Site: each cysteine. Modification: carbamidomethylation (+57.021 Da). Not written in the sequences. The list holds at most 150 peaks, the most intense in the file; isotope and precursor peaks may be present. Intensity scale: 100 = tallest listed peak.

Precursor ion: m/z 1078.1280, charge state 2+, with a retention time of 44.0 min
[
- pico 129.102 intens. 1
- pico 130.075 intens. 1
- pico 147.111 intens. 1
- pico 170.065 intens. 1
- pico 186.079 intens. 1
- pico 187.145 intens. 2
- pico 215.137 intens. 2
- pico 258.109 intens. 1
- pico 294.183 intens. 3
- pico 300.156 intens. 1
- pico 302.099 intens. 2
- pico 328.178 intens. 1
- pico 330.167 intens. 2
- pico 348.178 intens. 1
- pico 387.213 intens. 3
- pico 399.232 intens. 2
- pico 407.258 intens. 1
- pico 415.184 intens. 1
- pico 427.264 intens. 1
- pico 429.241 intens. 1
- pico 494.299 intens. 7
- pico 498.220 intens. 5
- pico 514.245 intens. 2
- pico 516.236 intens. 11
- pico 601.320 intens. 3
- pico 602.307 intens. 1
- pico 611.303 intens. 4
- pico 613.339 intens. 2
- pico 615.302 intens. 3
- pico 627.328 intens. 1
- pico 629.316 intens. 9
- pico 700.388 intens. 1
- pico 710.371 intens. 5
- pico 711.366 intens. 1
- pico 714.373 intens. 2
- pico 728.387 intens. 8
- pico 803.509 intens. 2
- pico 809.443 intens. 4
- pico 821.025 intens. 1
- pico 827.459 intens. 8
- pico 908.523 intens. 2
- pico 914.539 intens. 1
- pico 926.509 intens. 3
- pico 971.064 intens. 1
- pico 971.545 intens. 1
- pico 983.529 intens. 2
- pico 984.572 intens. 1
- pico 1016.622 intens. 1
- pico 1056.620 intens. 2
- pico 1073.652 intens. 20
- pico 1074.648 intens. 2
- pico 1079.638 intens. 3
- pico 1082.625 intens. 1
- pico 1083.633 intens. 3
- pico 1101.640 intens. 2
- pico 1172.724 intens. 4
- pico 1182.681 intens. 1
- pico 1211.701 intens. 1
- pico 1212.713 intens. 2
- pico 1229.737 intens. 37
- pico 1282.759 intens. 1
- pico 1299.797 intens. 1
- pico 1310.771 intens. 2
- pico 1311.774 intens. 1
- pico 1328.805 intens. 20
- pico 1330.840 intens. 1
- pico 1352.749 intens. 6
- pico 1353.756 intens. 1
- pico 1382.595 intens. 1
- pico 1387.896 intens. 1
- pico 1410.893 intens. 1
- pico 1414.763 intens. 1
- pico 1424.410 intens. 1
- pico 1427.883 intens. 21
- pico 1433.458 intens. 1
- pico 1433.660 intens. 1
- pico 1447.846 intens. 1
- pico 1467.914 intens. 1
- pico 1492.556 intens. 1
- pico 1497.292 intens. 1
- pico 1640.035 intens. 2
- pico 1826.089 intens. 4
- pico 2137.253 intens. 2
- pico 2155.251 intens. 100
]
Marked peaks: 147.111 = y1 +K, 294.183 = y2 +F, 494.299 = y4 +SL, 803.509 = y7 +PLV, 1016.622 = y9 +GR, 1073.652 = y10 +G, 1172.724 = y11 +V, 1229.737 = y12 +G, 1328.805 = y13 +V, 1427.883 = y14 +V, 1640.035 = y16 +IV, 1826.089 = y18 +AD, 971.064 = y19²⁺ +D, 215.137 = b2 +TL, 330.167 = b3 +D, 516.236 = b5 +AD, 629.316 = b6 +I, 728.387 = b7 +V, 827.459 = b8 +V, 926.509 = b9 +V, 983.529 = b10 +G, 1082.625 = b11 +V, 1352.749 = b14 +GGR, 129.102 = y1-H2O, 1056.620 = y10-NH3, 1212.713 = y12-NH3, 1310.771 = y13-H2O, 498.220 = b5-H2O, 611.303 = b6-H2O, 710.371 = b7-H2O, 809.443 = b8-H2O, 908.523 = b9-H2O, 187.145 = a2, 601.320 = a6, 700.388 = a7, 2155.251 = precursor, 300.156 = internal LDA, 302.099 = internal DAD, 415.184 = internal LDAD, 1074.648 = y10 13C, 1311.774 = y13-H2O 13C, 1353.756 = b14 13C
Ranking:
1. TLDADIVVVGVGGRPLVSLFK - 0.99
Formula: C99H167N25O28
Monoisotopic mass: 2154.2412 Da
Precursor mass error: +0.1 ppm
Explained intensity: 86%
Backbone bonds with an ion: 14 of 20
Species: Cucumis melo
Residues the ladder does not order: T1-L2, A4-D5, G13-R14, P15-V17, S18-L19

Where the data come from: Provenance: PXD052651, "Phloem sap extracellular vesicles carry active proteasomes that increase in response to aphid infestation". Sample: Cucumis melo var. momordica. The study characterises the proteome of extracellular vesicles isolated from melon phloem sap and asks how it changes in response to aphid infestation. Vesicle samples from aphid-infested and non-infested plants were analysed; each run holds two pooled samples, with two runs per condition. Conditions of this sample: material: phloem sap extracellular vesicles. Proteins were proteolysed with trypsin. The data come from TripleTOF 5600.